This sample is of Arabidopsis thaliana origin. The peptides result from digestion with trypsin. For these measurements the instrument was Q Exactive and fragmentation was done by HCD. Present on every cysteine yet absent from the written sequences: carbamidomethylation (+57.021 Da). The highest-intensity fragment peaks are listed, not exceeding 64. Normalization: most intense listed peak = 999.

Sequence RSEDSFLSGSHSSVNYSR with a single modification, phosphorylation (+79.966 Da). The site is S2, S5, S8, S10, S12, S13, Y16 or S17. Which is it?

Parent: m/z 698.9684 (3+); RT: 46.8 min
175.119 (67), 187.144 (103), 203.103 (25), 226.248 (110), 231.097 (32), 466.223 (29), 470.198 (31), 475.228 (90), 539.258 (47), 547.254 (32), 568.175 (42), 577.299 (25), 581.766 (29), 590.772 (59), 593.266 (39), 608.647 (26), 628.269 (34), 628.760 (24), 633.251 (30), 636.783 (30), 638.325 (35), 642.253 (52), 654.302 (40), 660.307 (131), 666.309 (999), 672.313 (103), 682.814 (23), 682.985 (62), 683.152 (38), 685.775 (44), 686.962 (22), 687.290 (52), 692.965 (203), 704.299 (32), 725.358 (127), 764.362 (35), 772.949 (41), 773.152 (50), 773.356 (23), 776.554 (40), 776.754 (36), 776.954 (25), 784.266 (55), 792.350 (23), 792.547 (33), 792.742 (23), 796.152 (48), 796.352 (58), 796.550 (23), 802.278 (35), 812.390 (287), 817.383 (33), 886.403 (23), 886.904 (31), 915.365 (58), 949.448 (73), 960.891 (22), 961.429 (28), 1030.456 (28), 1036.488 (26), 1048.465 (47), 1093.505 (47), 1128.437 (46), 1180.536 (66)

b4 at 568.175, y14^2 at 764.362 and y16^2 at 886.403 can be matched with the modification on S2, but not with it on S5. Modification at S2 explains y11^2 at 590.772, b7 at 915.365 and y11 at 1180.536; modification at S8 does not. On the basis of y11^2 at 590.772, b7 at 915.365 and y11 at 1180.536, the site that fits is S2, not S10. RS[+79.9663]EDSFLSGSHSSVNYSR, modified at S2.

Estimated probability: 99%
Annotated peaks: y1 (175.119), y8-H2O^2 (466.223), b4-H3PO4 (470.198), y8^2 (475.228), y4 (539.258), y10^2 (547.254), b4 (568.175), y11-H2O^2 (581.766), y11^2 (590.772), b11-H3PO4^2 (593.266), b11-H2O^2 (633.251), b12-H3PO4^2 (636.783), y5 (638.325), b11^2 (642.253), p-H3PO4^3 (666.309), b12^2 (685.775), p-H2O^3 (692.965), b6-H3PO4 (704.299), y6 (725.358), y14^2 (764.362), b6-H2O (784.266), b6 (802.278), y7 (812.390), b7-H3PO4 (817.383), y16^2 (886.403), y16^2 isotope (886.904), b7 (915.365), y8 (949.448), b17^2 (960.891), b9-H3PO4 (961.429), y9 (1036.488), b10-H3PO4 (1048.465), y10 (1093.505), b10-H2O (1128.437), y11 (1180.536)